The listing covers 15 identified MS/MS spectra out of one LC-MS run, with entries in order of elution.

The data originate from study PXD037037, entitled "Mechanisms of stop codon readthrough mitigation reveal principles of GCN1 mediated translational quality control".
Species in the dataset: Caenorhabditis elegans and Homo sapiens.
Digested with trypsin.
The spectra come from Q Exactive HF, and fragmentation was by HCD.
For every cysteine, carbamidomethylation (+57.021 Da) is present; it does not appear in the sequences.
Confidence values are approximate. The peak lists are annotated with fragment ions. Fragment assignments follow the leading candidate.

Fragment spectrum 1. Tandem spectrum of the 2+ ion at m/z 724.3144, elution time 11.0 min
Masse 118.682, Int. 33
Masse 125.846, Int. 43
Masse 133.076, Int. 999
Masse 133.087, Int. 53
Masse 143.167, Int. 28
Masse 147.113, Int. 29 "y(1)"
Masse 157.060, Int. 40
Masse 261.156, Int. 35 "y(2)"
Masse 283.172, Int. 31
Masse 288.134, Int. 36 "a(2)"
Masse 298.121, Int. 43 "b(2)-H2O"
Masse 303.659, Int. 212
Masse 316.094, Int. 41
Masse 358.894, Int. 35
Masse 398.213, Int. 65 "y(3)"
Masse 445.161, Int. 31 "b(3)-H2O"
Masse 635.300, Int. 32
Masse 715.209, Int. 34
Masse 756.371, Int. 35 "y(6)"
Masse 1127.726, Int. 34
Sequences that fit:
  EWM(+15.99)TQQTEHNK (confidence 90%)
Cleavages seen: 4 of 10
Protein: ATP-dependent RNA helicase SUPV3L1, mitochondrial (SUPV3L1, Q8IYB8)
Observed mass: 1446.614 Da
Order taken from the database: E1-Q5, Q6-E8

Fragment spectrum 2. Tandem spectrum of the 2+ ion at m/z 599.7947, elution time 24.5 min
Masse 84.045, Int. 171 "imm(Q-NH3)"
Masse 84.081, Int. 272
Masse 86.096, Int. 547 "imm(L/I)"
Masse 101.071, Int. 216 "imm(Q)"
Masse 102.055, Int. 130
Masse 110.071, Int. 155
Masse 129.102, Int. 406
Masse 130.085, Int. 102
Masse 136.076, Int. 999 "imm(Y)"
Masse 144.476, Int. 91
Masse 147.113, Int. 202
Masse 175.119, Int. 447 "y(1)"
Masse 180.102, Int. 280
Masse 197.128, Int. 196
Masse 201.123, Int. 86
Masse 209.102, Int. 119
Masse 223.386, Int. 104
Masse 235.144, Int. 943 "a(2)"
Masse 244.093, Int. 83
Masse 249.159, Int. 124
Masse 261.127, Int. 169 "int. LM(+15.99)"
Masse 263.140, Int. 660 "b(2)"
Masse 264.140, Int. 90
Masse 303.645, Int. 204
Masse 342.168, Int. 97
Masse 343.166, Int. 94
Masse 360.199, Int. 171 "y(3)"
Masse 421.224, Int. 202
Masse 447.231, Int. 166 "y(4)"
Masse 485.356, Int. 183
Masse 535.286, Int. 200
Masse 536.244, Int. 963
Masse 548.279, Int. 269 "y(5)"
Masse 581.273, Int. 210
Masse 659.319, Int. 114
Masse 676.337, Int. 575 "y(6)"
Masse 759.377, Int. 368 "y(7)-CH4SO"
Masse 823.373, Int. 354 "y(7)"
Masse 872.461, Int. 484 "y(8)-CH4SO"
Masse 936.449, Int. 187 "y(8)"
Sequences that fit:
  VYLM(+15.99)QTSGQR (confidence 99%)
Cleavages seen: 7 of 9
Protein: ATP-binding cassette sub-family B member 10, mitochondrial (ABCB10, Q9NRK6)
Observed mass: 1197.575 Da
Order taken from the database: V1-Y2, G8-Q9

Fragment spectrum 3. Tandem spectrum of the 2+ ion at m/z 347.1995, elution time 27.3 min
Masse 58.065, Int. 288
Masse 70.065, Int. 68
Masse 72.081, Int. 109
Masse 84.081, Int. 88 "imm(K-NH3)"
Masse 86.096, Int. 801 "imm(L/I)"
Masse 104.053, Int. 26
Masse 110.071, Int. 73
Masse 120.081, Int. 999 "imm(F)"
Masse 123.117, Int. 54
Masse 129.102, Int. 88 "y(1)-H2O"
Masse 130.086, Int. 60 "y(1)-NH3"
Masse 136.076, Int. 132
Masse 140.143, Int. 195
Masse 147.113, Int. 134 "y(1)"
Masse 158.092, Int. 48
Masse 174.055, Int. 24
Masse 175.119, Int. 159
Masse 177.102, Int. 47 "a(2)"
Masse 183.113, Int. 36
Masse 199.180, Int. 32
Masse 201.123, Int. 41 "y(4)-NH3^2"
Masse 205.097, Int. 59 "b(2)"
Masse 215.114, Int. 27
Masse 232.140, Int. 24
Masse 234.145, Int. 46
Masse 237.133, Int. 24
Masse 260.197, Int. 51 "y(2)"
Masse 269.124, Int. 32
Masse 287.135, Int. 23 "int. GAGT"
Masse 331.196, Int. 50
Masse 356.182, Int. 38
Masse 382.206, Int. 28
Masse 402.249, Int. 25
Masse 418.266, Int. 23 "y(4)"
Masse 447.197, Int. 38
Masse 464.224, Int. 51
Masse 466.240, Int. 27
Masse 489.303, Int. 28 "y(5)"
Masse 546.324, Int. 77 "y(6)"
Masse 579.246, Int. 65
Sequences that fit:
  FGAGTLK (confidence 99%)
Cleavages seen: 5 of 6
Protein: Rab-like protein 3 (RABL3, Q5HYI8)
Observed mass: 692.384 Da
Order taken from the database: G4-T5

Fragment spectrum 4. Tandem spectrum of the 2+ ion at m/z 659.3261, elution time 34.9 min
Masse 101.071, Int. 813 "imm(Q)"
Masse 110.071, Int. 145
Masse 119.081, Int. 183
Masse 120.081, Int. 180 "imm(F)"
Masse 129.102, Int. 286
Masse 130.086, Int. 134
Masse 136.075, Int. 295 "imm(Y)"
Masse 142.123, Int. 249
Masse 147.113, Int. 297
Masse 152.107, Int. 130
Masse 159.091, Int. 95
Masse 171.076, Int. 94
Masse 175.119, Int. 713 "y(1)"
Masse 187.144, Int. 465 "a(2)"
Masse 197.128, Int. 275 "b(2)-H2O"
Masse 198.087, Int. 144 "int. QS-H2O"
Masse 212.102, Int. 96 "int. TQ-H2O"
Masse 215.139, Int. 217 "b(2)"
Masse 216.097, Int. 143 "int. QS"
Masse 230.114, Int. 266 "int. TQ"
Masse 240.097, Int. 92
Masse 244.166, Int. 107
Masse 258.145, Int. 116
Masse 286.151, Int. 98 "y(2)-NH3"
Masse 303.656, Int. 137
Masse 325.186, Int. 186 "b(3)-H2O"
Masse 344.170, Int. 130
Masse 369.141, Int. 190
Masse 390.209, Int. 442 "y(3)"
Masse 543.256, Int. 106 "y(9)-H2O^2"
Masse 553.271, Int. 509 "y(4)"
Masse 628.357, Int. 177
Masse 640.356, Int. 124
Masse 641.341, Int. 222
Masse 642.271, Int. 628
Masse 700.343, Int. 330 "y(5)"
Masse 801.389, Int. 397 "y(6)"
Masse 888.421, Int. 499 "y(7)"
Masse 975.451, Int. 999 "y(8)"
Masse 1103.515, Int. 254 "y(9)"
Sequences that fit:
  LTQSSTFYSQR (confidence 99%)
Cleavages seen: 8 of 10
Protein: Mitochondrial inner membrane m-AAA protease component paraplegin (SPG7, Q9UQ90)
Observed mass: 1316.638 Da
Order taken from the database: L1-T2, S9-Q10

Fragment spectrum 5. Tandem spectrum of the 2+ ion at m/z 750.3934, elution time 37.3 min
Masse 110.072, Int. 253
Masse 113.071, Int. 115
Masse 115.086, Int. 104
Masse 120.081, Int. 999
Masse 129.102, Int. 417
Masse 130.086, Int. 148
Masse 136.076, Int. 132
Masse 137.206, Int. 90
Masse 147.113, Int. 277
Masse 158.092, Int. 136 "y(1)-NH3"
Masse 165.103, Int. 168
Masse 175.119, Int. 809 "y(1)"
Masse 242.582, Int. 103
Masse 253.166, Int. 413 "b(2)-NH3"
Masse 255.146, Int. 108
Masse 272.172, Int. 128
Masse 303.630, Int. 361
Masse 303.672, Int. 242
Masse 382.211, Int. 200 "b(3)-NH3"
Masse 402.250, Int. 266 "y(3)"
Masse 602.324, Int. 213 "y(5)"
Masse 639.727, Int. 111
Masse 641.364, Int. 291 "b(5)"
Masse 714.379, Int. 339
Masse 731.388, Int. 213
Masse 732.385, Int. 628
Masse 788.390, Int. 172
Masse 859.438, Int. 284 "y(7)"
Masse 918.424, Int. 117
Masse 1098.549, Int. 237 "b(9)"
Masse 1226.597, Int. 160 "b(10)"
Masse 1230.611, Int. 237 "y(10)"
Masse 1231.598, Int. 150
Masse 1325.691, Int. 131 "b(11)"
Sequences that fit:
  IRELEQEAEQVR (confidence 99%)
Cleavages seen: 6 of 11
Protein: Kinesin-like protein KIF7 (KIF7, Q2M1P5)
Observed mass: 1498.772 Da
Order taken from the database: I1-R2, E3-E5, Q6-E7, A8-E9

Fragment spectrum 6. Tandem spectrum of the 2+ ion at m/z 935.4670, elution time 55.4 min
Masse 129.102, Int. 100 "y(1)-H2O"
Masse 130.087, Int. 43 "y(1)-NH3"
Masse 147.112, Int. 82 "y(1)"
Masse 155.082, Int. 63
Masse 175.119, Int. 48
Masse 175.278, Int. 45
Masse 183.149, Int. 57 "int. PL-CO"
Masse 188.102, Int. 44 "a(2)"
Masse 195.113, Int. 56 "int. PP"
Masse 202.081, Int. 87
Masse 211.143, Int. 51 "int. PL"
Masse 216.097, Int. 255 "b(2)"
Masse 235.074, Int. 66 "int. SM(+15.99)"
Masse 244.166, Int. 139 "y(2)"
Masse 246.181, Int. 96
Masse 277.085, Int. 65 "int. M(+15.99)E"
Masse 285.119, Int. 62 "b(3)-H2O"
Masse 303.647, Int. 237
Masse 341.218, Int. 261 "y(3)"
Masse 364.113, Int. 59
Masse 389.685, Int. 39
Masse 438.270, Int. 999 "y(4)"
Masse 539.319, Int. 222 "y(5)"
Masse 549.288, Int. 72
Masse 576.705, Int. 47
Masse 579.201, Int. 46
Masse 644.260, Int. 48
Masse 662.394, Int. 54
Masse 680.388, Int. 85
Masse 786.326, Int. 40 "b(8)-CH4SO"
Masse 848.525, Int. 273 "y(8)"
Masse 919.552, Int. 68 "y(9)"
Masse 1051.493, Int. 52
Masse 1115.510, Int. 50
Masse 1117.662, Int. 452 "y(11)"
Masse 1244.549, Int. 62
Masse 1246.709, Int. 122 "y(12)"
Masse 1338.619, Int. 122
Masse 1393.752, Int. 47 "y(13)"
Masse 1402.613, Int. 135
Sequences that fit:
  NTSSSM(+15.99)EPTAPLVTPPPK (confidence 99%)
Cleavages seen: 11 of 17
Protein: Tudor and KH domain-containing protein (TDRKH, Q9Y2W6)
Observed mass: 1868.919 Da
Order taken from the database: N1-T2, P8-T9, P11-V13

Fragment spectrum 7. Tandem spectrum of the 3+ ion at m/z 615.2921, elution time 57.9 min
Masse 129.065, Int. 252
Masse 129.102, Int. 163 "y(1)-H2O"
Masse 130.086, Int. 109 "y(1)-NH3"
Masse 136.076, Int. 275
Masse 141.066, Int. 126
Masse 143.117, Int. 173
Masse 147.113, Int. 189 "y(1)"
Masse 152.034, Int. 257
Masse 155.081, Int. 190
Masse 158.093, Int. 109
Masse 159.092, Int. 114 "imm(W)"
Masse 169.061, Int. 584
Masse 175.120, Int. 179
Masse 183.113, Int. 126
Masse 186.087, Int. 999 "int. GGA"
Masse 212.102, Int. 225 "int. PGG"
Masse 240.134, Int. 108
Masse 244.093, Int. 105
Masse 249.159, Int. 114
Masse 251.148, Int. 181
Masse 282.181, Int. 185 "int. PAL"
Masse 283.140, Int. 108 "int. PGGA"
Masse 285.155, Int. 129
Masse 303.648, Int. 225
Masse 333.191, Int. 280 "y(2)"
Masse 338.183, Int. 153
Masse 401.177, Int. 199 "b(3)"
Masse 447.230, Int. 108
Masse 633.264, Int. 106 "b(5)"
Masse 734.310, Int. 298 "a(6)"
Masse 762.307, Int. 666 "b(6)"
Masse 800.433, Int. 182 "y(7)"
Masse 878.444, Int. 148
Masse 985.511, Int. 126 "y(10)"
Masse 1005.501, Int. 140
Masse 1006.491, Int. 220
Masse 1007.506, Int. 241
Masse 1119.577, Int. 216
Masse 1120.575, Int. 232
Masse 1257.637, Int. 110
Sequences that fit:
  REDMTEPGGAGEPALWK (confidence 90%)
Cleavages seen: 7 of 16
Protein: Tudor and KH domain-containing protein (TDRKH, Q9Y2W6)
Observed mass: 1842.854 Da
Order taken from the database: R1-D3, M4-T5, G8-A10, G11-L15

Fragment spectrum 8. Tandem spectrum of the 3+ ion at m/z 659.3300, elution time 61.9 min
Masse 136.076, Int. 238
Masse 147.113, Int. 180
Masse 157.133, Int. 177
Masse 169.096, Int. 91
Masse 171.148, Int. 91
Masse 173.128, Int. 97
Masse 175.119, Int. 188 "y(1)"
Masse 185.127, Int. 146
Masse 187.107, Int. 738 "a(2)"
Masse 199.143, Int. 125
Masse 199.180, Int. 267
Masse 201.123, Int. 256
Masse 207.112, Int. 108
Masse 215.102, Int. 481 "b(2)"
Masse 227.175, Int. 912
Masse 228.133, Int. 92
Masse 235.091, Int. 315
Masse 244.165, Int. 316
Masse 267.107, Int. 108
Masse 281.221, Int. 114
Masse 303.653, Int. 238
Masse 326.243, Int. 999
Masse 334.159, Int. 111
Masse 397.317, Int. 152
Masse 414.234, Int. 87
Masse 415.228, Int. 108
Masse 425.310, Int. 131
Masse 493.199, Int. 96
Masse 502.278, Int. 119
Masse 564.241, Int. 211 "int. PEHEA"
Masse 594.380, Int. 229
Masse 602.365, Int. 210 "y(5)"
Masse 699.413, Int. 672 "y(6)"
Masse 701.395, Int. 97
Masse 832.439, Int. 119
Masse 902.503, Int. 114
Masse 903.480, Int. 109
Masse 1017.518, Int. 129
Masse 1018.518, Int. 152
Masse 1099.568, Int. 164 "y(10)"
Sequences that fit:
  DVVPEHEAPSSEPSLNLR (confidence 90%)
Cleavages seen: 5 of 17
Observed mass: 1974.968 Da
Order taken from the database: D1-V2, V3-A8, P9-E12, S14-L17

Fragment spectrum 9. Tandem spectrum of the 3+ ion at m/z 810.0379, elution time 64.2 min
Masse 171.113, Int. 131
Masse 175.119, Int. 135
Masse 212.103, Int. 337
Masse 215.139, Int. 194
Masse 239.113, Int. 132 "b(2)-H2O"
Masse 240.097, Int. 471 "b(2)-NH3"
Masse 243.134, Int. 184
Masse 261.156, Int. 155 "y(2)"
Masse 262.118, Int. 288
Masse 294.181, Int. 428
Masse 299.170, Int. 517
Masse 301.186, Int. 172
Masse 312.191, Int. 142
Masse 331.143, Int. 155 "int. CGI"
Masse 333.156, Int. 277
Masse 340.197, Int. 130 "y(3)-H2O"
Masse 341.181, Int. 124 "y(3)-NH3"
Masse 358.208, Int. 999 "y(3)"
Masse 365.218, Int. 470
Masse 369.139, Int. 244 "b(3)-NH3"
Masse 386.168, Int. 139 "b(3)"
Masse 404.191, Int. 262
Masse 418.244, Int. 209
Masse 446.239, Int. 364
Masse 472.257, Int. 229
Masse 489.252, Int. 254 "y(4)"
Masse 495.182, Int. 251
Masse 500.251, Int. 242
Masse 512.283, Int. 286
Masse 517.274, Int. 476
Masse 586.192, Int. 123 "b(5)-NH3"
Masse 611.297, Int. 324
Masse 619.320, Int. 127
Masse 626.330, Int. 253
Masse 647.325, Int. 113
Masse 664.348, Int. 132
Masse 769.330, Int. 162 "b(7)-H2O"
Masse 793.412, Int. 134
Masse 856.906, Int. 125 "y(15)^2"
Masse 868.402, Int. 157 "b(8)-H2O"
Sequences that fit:
  QQECGIAVLEQM(+15.99)ENHGVMPNK (confidence 90%)
Cleavages seen: 5 of 20
Protein: Evolutionarily conserved signaling intermediate in Toll pathway, mitochondrial (ECSIT, Q9BQ95)
Observed mass: 2427.092 Da
Order taken from the database: Q1-E3, C4-I6, A7-V17, N20-K21

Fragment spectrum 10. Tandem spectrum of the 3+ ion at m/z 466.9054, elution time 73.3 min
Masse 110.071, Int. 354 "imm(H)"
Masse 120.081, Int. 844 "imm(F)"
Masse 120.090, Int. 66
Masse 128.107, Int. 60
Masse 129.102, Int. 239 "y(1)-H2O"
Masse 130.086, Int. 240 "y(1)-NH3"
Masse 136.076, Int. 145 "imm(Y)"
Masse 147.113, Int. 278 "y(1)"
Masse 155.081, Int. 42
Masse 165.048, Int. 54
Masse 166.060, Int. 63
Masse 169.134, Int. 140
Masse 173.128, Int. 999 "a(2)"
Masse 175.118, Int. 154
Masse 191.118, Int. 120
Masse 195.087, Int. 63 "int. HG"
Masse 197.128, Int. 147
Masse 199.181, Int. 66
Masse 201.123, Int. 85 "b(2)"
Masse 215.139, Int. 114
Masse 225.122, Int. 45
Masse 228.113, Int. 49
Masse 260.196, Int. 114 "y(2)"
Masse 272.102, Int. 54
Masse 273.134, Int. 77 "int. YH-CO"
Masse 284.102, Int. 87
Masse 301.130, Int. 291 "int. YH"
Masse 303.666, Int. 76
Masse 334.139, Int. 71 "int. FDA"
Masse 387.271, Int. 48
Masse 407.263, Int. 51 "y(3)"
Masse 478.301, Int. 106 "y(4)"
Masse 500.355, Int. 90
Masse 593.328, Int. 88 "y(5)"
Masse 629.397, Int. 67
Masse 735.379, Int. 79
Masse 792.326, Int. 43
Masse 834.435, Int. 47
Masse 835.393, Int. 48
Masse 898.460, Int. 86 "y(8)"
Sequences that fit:
  SLYHGTFDAFIK (confidence 99%)
Cleavages seen: 7 of 11
Protein: Solute carrier family 25 member 44 (SLC25A44, Q96H78)
Observed mass: 1397.694 Da
Order taken from the database: S1-L2, Y3-H4, G5-F7

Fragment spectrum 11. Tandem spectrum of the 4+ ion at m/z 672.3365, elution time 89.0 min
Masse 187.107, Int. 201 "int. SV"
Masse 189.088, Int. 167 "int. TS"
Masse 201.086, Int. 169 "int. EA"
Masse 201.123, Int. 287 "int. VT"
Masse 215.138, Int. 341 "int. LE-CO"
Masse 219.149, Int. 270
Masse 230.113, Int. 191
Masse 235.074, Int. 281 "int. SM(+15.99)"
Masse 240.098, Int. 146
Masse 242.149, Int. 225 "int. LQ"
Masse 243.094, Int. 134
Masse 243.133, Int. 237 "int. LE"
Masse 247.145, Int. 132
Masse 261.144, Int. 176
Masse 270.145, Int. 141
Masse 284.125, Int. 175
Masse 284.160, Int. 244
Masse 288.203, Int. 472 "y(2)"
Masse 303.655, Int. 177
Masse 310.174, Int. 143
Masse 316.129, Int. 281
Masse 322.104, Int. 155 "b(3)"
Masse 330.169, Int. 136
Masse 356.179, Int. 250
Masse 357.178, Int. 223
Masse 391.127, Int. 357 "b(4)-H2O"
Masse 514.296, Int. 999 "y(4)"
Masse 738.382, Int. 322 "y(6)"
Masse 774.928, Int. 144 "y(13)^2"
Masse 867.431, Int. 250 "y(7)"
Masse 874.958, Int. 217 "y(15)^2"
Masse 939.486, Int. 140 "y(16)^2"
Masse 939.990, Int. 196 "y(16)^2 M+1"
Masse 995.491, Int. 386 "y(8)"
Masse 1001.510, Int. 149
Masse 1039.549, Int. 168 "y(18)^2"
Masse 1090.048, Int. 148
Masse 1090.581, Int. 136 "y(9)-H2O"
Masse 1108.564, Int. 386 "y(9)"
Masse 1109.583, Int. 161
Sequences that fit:
  SSM(+15.99)SVTSLEAELQAKIQESHPELR (confidence 90%)
Cleavages seen: 11 of 23
Protein: Sideroflexin-1 (SFXN1, Q9H9B4)
Observed mass: 2685.317 Da
Order taken from the database: S1-M3, S4-T6, S7-L8, A10-E11, L12-K15, S19-H20, P21-E22, L23-R24

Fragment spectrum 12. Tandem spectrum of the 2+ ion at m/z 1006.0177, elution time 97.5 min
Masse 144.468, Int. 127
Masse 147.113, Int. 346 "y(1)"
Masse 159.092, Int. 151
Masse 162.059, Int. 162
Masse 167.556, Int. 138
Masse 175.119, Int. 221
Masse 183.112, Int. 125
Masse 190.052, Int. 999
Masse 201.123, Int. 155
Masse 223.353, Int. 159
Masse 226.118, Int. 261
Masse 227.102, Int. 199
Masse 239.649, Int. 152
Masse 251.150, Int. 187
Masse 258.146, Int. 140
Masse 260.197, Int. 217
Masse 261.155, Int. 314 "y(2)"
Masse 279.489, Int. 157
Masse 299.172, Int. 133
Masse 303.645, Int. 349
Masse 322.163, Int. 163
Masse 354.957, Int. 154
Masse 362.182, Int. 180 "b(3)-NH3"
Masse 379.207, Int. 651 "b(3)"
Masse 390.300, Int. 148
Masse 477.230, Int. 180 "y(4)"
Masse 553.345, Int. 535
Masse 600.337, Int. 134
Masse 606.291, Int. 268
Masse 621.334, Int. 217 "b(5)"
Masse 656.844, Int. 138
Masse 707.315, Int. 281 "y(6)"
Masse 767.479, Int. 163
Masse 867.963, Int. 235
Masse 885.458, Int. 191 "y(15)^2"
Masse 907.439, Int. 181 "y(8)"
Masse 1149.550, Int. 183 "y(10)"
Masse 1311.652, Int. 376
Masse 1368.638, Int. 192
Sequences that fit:
  IQHLEQLLESITESENK (confidence 99%)
Cleavages seen: 9 of 16
Protein: Nesprin-2 (SYNE2, Q8WXH0)
Observed mass: 2010.021 Da
Order taken from the database: I1-Q2, L4-E5, Q6-L7, L8-E9, S10-I11, T12-E13, S14-E15

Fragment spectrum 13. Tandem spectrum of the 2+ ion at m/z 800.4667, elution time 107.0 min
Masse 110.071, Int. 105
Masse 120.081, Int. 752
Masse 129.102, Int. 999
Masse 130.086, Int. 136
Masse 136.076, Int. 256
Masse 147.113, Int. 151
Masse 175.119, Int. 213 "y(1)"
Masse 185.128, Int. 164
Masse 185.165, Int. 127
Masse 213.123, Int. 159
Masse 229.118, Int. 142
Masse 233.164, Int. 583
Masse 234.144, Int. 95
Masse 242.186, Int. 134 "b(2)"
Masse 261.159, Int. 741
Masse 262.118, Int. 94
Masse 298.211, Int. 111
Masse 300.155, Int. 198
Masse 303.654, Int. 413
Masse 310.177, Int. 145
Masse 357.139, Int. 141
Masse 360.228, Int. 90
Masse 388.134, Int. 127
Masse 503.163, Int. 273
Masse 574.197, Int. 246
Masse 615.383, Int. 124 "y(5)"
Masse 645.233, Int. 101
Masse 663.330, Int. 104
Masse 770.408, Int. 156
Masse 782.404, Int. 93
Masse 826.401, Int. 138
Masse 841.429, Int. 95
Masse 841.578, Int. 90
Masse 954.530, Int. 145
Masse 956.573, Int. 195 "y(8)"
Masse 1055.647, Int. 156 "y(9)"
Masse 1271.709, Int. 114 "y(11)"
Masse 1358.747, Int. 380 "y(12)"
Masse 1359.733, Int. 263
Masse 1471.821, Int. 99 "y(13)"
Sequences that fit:
  KLSTDVDLIVEVLR (confidence 99%)
Cleavages seen: 7 of 13
Protein: La-related protein 4B (LARP4B, Q92615)
Observed mass: 1598.919 Da
Order taken from the database: T4-D5, D7-I9, V10-L13

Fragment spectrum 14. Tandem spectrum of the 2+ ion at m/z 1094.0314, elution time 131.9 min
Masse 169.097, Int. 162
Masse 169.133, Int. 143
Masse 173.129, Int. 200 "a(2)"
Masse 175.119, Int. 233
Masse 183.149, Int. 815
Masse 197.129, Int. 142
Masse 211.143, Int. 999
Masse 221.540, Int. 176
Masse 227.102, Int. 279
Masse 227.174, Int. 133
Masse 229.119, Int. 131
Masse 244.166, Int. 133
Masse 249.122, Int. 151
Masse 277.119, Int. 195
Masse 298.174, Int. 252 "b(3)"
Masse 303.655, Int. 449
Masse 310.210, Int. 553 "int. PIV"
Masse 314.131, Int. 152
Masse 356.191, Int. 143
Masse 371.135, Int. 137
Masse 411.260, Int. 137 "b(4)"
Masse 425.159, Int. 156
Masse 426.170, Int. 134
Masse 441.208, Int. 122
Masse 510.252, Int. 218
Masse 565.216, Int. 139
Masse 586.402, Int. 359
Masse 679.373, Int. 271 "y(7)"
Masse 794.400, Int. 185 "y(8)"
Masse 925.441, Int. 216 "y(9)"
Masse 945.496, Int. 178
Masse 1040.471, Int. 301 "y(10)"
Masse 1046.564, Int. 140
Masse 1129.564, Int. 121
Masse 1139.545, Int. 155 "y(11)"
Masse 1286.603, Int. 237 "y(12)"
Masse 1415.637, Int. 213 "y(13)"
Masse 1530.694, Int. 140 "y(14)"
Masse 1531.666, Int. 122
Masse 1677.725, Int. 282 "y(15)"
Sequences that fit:
  SLPIVFDEFVDMDFGTGAVK (confidence 99%)
Cleavages seen: 11 of 19
Protein: Valine--tRNA ligase (VARS1, P26640)
Observed mass: 2186.048 Da
Order taken from the database: S1-P3, F14-K20

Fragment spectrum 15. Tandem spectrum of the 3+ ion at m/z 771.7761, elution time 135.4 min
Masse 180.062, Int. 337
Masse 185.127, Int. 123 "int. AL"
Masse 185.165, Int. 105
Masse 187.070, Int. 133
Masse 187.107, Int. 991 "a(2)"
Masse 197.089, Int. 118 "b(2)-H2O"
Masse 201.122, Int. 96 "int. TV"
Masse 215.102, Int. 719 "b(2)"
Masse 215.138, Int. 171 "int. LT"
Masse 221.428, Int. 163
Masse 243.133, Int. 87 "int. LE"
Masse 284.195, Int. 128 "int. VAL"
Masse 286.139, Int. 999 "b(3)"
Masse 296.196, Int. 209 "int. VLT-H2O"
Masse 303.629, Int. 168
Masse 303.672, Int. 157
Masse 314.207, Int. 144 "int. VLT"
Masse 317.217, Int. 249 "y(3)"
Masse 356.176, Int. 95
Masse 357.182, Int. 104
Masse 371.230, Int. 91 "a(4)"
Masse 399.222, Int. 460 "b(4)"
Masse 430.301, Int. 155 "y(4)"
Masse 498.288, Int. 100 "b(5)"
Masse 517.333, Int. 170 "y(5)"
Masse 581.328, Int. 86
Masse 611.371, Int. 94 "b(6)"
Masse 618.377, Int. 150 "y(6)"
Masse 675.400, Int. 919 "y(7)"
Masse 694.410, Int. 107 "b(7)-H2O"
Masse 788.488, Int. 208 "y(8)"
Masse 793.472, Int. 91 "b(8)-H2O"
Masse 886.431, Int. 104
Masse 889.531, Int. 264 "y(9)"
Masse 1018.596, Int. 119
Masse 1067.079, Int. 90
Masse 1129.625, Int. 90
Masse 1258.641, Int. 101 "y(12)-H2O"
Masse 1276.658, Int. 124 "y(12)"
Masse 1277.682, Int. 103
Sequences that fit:
  DVALVLTVLLEEETLGTSLGLK (confidence 99%)
Cleavages seen: 13 of 21
Protein: Torsin-1A-interacting protein 1 (TOR1AIP1, Q5JTV8)
Observed mass: 2312.306 Da
Order taken from the database: D1-V2, T7-L10, G20-K22